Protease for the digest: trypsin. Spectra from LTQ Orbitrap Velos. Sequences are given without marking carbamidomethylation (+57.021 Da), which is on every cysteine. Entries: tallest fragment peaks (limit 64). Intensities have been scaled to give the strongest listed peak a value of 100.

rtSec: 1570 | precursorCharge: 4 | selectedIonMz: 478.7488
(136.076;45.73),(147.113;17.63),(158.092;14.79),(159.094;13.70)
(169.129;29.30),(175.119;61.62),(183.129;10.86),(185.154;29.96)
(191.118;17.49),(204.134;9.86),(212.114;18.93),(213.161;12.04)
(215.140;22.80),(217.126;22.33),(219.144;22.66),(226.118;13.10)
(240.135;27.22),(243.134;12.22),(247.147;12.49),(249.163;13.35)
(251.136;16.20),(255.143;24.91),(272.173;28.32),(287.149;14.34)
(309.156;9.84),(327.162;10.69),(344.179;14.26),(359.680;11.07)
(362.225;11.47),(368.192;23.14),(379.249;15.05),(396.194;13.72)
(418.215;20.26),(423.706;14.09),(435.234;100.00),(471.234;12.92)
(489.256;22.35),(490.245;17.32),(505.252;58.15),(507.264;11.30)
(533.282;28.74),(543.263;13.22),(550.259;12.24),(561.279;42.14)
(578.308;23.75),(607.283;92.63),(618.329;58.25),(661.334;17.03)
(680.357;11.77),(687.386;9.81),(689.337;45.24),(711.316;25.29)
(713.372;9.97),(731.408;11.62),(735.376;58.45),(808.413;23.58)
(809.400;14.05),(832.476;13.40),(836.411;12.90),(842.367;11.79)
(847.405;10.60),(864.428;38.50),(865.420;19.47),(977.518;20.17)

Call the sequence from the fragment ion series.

The precursor, m/z 478.7488 with charge state 4+, has neutral mass 1910.966 Da.

The y ladder begins at 19.018 (water plus a proton) and is read from the C-terminus:
y1 175.119: +156.101 = R
y2 272.173: +97.054 = P
y3 435.234: +163.061 = Y
y4 550.259: +115.025 = D
y5 607.283: +57.024 = G
y6 735.376: +128.093 = K
y7 864.428: +129.052 = E
y8 977.518: +113.090 = L/I
Remainder from the last y ion to MH+: 934.46 = unidentified residues

Starting from a proton (1.007), the b series reads from the N-terminus:
b 561.279: +560.272 = unidentified residues
b 689.337: +128.058 = Q
b 836.411: +147.074 = F

Given the precursor mass, the b ion at 836.411 and the y ion at 977.518 break bonds that are 99.05 apart: V

Reading, N- to C-terminus: {560.272}QFVLEKGDYPR (unresolved stretches are given as masses). Leu and Ile weigh the same, so both are written L.

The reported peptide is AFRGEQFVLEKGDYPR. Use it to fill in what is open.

Gap 560.272 -> AFRGE (560.271)
Total: 1910.964 Da calculated, 1910.966 Da from the precursor.

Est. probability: 0.99
Matched peaks: 435.23 y3; 607.28 y5; 175.12 y1; 735.38 y6; 136.08 imm Y; 689.34 b6; 561.28 b5; 864.43 y7; 533.28 a5; 272.17 y2; 255.14 y2-NH3; 808.41 a7; 368.19 y6^2+; 215.14 internal LE-CO; 489.26 y8^2+; 977.52 y8; 191.12 a2; 490.25 internal FRGE; 158.09 y1-NH3; 423.71 y7-H2O^2+; 543.26 b5-H2O; 471.23 internal RGEQ; 836.41 b7; 550.26 y4; 243.13 internal LE; 213.16 internal VL; 359.68 y6-NH3^2+; 847.41 y7-NH3